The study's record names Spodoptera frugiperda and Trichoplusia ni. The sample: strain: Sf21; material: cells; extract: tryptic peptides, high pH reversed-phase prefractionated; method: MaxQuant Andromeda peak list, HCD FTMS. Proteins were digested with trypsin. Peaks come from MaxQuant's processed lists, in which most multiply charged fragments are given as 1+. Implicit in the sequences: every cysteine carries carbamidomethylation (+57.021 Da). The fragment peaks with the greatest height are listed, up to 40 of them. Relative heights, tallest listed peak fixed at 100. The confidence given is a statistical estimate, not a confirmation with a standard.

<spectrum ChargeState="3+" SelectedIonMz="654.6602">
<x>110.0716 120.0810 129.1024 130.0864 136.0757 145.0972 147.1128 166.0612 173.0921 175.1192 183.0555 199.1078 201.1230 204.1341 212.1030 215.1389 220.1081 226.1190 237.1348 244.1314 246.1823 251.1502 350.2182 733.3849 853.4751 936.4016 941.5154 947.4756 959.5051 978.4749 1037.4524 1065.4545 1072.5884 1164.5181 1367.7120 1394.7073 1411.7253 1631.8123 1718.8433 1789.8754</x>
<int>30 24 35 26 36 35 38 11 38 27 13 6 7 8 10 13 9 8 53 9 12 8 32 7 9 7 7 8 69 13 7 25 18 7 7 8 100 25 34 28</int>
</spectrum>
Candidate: TAASGYPNMQAPFRPTPR (0.90)
Source protein: Polyadenylate-binding protein (LOC118279494, A0A2H1W6T4) | Position in protein: 446-463 | Protein's organism: Spodoptera frugiperda | Precursor neutral mass: 1960.959 Da | Specificity: one end was not made by the enzyme
Annotation: 120.0810 imm. F; 136.0757 imm. Y; 145.0972 a2+; 173.0921 b2+; 175.1192 y1+; 199.1078 PT internal; 212.1030 PN internal; 226.1190 b3-H2O+; 244.1314 b3+; 853.4751 y7-NH3+; 1394.7073 y12-NH3+; 1411.7253 y12+; 1631.8123 y14+; 1718.8433 y15+; 1789.8754 y16+